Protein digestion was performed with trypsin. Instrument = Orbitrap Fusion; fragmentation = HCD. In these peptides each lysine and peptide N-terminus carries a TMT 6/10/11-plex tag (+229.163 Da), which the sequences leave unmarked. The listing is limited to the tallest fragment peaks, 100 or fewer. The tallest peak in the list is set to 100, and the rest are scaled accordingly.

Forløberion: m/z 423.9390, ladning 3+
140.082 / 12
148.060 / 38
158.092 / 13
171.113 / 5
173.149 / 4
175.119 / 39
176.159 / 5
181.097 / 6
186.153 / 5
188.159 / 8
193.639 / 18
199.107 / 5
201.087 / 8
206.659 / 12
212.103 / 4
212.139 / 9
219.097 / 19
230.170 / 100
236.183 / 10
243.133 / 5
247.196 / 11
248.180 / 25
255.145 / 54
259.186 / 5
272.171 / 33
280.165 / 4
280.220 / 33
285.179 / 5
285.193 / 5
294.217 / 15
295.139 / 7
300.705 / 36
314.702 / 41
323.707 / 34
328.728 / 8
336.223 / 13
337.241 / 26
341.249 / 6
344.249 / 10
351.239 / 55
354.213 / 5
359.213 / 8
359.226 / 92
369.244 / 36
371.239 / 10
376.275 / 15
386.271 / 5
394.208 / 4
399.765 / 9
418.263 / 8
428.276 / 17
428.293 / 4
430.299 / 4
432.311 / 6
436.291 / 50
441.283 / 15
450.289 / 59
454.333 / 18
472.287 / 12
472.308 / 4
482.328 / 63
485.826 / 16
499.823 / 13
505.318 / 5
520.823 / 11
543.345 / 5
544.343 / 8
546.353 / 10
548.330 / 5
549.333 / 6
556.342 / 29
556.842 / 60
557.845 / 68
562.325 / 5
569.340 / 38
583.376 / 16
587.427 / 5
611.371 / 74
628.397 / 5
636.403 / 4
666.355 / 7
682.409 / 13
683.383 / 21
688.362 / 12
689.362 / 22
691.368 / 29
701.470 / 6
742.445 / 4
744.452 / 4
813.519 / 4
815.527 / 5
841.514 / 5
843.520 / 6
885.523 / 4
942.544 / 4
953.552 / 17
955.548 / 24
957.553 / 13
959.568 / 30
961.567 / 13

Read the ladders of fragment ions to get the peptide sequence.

The precursor m/z of 423.9390 at charge 3+ translates to a neutral mass of 1268.795 Da.

The y ladder begins at 19.018 (water plus a proton) and is read from the C-terminus:
y1 175.119: +156.101 = R
y2 272.171: +97.052 = P
y3 371.239: +99.068 = V
y4 472.287: +101.048 = T
y5 569.340: +97.053 = P
y6 683.383: +114.043 = N
Remainder from the last y ion to MH+: 586.42 = K(+229.16) with the terminal +229.16

For the b series, read from the N-terminus and start from a proton (1.007):
b1 587.427: +586.420 = K(+229.16) with the terminal +229.16
b2 701.470: +114.043 = N

The match is the peptide KNPTVPR. Its calculated mass is 1268.797 Da.

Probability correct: 0.99
Peak assignments:
ion	m/z
y1	175.119
y2	272.171
y3	371.239
y4	472.287
y5	569.340
y6	683.383
b1	587.427
b1^2+	294.217
b2	701.470
b2^2+	351.239
b3^2+	399.765
b4^2+	450.289
b5^2+	499.823
y1-NH3	158.092
y2-NH3	255.145
y3-NH3	354.213
y6-NH3	666.355
b4-H2O^2+	441.283
parent-NH3^3+	418.263
intact tag	230.170